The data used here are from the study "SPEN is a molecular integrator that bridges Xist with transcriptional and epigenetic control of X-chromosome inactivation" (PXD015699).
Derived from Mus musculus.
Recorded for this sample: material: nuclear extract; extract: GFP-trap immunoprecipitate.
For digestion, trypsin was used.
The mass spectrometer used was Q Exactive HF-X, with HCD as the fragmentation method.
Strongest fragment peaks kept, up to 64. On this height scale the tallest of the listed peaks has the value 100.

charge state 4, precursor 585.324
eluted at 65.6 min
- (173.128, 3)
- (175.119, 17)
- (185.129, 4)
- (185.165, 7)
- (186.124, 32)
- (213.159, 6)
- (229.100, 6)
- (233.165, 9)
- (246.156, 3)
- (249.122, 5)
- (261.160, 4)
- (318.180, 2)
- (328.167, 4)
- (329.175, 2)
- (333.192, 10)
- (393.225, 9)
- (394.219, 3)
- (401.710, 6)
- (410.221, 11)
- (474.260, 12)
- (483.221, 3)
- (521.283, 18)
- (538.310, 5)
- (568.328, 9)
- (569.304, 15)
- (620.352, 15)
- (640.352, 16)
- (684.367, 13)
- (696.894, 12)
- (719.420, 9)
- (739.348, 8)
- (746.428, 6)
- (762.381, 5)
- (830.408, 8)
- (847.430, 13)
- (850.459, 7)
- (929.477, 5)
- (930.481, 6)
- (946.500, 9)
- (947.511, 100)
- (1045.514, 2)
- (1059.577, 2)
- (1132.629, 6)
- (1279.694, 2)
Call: ALKEANGYVLFGKPMVVQFAR
Conf.: confident, 99%
Formula: C109H172N28O27S; Bond coverage: 15 of 20; Source protein: RNA-binding region-containing protein 3 (Rnpc3, Q3UZ01); Residues: 480-500; Species: Mus musculus; Order not fixed by the main ion series: A1-L2, K3-G7
Peak annotations:
175.119 → y1+
246.156 → y2+
393.225 → y3+
521.283 → y4+
620.352 → y5+
719.420 → y6+
850.459 → y7+
947.511 → y8+
474.260 → y8++
538.310 → y9++
1132.629 → y10+
1279.694 → y11+
640.352 → y11++
696.894 → y12++
746.428 → y13++
185.129 → b2+
684.367 → b7+
847.430 → b8+
946.500 → b9+
1059.577 → b10+
930.481 → y8-NH3+
830.408 → b8-NH3+
929.477 → b9-NH3+
185.165 → int. VL-CO
186.124 → int. GK
213.159 → int. VL
229.100 → int. PM
233.165 → int. LF-CO
261.160 → int. LF
318.180 → int. LFG
328.167 → int. PMV
333.192 → int. FGK